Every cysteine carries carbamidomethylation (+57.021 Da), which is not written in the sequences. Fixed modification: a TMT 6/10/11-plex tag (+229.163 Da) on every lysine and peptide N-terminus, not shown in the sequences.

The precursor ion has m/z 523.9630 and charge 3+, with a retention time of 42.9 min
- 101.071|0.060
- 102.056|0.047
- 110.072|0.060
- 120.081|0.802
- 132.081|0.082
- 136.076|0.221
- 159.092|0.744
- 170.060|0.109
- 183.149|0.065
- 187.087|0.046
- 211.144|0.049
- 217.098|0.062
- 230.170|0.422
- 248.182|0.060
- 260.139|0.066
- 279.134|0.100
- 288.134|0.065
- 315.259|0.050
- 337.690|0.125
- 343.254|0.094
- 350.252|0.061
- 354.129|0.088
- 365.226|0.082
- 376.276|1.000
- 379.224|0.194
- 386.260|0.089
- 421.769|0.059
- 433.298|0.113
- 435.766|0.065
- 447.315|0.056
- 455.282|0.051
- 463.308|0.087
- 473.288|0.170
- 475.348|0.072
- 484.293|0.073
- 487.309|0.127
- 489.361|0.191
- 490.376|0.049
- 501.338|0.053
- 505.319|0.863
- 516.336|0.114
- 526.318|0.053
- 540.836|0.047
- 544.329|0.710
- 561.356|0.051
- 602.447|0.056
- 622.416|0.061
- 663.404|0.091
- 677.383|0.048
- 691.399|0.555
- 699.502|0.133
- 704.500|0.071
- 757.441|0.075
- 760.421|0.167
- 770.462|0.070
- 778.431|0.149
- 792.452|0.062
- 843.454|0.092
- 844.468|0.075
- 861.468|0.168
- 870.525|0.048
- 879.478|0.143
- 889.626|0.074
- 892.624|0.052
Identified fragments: [(102.056, "imm E"), (120.081, "imm F"), (159.092, "imm W"), (230.170, "cleaved tag"), (260.139, "internal-TW-28"), (288.134, "internal-TW"), (337.690, "y3-17(2+)"), (376.276, "y1"), (386.260, "b2"), (455.282, "b3-18"), (473.288, "b3"), (487.309, "y2-18"), (505.319, "y2"), (516.336, "a4"), (526.318, "b4-18"), (544.329, "b4"), (663.404, "a5"), (691.399, "b5"), (760.421, "b6-18"), (778.431, "b6"), (792.452, "y4"), (861.468, "b7-18"), (879.478, "b7")]
What it could be:
1) GVSAFSTWEK, probability 0.99
Modified residues: only the fixed ones; Theoretical neutral mass: 1568.8604 Da; Mass error: +4.3 ppm; Residues whose order the peaks leave open: G1-V2

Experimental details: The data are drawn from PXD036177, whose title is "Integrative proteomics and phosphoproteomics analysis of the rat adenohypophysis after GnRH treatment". The sample was prepared from Rattus norvegicus. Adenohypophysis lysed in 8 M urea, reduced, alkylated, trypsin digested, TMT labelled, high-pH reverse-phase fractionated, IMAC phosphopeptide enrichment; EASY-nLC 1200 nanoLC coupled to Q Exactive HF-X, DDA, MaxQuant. Sample conditions: material: adenohypophysis; multiplexed conditions: negative control and GnRH (gonadorelin) treated. Proteins were digested with trypsin. Ions fragmented via HCD.